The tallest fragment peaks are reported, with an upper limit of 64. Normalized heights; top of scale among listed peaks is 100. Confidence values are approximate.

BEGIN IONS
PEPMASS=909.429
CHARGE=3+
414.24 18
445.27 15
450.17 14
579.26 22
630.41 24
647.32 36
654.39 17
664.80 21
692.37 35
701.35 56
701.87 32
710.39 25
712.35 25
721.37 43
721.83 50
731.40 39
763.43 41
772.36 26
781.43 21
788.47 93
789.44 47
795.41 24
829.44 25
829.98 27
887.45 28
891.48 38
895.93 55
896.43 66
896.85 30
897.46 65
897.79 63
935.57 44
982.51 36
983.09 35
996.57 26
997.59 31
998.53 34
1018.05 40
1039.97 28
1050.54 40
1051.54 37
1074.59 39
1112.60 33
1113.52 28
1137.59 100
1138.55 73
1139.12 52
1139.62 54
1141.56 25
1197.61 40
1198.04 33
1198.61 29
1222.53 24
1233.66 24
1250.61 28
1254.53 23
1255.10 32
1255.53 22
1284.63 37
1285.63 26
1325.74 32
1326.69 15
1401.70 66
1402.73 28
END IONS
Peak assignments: y4 445.27; y6 630.41; b14^2 721.83; y7 731.40; b7-NH3 781.43; y8 788.47; y8 M+1 789.44; b15^2 795.41; b16-H2O^2 829.98; b17-H2O^2 887.45; b17^2 896.43; y9 935.57; b9 or b19^2 998.53; b20-H2O^2 1039.97; y10 1050.54; y11 1137.59; y11 M+1 1138.55; b22^2 1141.56; b23^2 1198.04; y23^2 1222.53; b24^2 1255.10; y12 1284.63; y12 M+1 1285.63
Peptide call: IGIFDN(deam)HSLDGSNAFSDFGTNALNAK, about even, 40%; or IGIFDNHSLDGSN(deam)AFSDFGTNALNAK, about even, 40%; or something else, less likely, 20%
Measured neutral mass: 2725.265 Da

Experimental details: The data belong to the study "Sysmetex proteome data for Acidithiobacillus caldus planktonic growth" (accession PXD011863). Biological source: Acidithiobacillus caldus. The sample: material: planktonic cells. Proteolysis: trypsin. Spectra from LTQ Orbitrap Elite. Fragments were measured at unit resolution, so match them within 0.5 m/z.